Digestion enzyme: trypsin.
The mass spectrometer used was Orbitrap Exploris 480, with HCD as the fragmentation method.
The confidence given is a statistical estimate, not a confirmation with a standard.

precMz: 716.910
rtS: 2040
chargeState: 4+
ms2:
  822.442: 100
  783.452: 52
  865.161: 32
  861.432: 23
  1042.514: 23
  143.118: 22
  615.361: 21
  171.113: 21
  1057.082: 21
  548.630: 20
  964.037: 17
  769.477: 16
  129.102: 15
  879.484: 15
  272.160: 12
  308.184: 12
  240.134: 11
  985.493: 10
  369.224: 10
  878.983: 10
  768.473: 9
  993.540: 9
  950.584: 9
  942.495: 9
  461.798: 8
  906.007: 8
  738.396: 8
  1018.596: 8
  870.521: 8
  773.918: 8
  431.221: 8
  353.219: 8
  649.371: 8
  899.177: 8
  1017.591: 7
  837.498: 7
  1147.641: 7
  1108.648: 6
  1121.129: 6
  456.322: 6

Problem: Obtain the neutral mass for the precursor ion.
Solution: Subtract 1.00728 from the m/z and multiply the result by 4: 2863.611 Da.

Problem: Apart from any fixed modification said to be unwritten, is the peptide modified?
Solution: The answer is no.

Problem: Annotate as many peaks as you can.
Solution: 143.118 -> a2; 171.113 -> b2; 240.134 -> int PAA; 272.160 -> b3; 308.184 -> y5²⁺; 353.219 -> int PAAL; 548.630 -> y15³⁺; 615.361 -> y5; 738.396 -> y13²⁺; 773.918 -> y14²⁺; 783.452 -> y7; 822.442 -> y15²⁺; 878.983 -> y16²⁺; 879.484 -> y16²⁺ isotope; 964.037 -> y18²⁺; 1057.082 -> y19²⁺; 1108.648 -> b11; 1121.129 -> y20²⁺

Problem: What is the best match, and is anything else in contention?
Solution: GLTPAALKWGILPAGHRINDPAPVFPR, 0.99
Probable co-eluting peptide: KITIPDPNNIGPMTTWPPR [z=3] - 369.224 -> y3; 985.493 -> y8; 993.540 -> b9; 1042.514 -> y9